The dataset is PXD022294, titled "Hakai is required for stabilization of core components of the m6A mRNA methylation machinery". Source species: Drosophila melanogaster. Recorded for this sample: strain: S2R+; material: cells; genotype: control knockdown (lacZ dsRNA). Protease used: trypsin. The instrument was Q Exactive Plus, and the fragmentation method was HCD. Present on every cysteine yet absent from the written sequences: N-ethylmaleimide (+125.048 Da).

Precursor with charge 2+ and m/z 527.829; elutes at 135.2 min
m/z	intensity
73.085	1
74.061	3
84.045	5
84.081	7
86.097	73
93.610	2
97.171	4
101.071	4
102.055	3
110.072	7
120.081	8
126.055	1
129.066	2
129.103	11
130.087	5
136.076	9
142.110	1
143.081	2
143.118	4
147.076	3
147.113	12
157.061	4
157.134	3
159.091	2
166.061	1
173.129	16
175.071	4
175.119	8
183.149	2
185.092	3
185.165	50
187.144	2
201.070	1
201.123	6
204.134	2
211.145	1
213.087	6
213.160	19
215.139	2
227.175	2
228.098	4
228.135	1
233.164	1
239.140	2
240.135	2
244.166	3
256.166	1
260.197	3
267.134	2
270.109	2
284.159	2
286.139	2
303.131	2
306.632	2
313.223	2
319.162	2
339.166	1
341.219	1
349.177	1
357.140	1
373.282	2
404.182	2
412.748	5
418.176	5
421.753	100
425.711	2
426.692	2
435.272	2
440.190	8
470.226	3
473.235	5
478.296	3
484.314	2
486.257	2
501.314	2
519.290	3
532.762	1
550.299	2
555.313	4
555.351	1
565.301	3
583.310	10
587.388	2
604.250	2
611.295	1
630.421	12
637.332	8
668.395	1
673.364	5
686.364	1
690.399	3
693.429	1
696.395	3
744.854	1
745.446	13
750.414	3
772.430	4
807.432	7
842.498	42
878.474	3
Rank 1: VLPDGSLLIK (confident)
Modifications: none
Explained intensity: 65%
Bond coverage: 7 of 9
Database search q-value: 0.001
From protein: Cell adhesion molecule Dscam1 (Dscam1, Q0E9H9)
Protein positions: 1361-1370
Taxon: Drosophila melanogaster
Observed mass: 1053.643 Da
Stretches of unproven order: G5-L7
Assigned peaks: 421.753 y8^2, 86.097 imm. L/I, 185.165 a2, 842.498 y8, 213.160 b2, 173.129 internal SL-CO, 745.446 y7, 147.113 y1, 630.421 y6, 129.103 y1-H2O, 583.310 internal PDGSLL, 84.081 imm. K-NH3, 201.123 internal SL, 213.087 internal PD, 130.087 y1-NH3, 412.748 y8-H2O^2, 478.296 y9^2, 185.092 internal PD-CO, 470.226 internal PDGSL, 260.197 y2, 270.109 internal PDG, 373.282 y3, 227.175 internal LL, 183.149 internal LP-CO, 211.145 internal LP, 357.140 internal PDGS